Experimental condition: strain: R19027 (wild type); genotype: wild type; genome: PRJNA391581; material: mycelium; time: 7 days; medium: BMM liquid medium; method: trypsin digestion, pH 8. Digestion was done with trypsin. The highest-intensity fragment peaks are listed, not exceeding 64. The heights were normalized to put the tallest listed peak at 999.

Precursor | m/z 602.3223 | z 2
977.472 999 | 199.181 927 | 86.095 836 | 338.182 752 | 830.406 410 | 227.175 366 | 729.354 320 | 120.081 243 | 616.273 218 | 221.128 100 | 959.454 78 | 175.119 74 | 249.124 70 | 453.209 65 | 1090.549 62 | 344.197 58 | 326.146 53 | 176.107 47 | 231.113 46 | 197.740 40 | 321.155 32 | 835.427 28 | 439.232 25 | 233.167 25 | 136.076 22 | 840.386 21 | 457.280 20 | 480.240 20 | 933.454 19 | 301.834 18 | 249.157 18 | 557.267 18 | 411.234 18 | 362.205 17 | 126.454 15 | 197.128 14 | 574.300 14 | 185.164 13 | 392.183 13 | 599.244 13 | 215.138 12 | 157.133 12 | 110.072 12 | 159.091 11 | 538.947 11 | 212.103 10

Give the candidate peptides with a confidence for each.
{"LIFTLYDYR": 0.99}

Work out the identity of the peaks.
175.119,y1
338.182,y2
453.209,y3
616.273,y4
729.354,y5
830.406,y6
977.472,y7
1090.549,y8
227.175,b2
321.155,y2-NH3
599.244,y4-NH3
959.454,y7-H2O
457.280,b4-H2O
199.181,a2
197.128,int TL-H2O
215.138,int TL
221.128,int FT-CO
231.113,int FT-H2O
249.124,int FT
344.197,int IFT-H2O
362.205,int IFT
392.183,int LYD
86.095,Imm-L/I
120.081,Imm-F
136.076,Imm-Y

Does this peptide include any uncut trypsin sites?
Zero.

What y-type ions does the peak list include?
y1, y2, y3, y4, y5, y6, y7 and y8.

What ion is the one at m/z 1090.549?
The ion observed at m/z 1090.549 is y8. It represents the last 8 residues (IFTLYDYR), charge 1+.

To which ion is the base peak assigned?
m/z: 977.472 | Ion: y7 | Description: the last 7 residues (FTLYDYR), charge 1+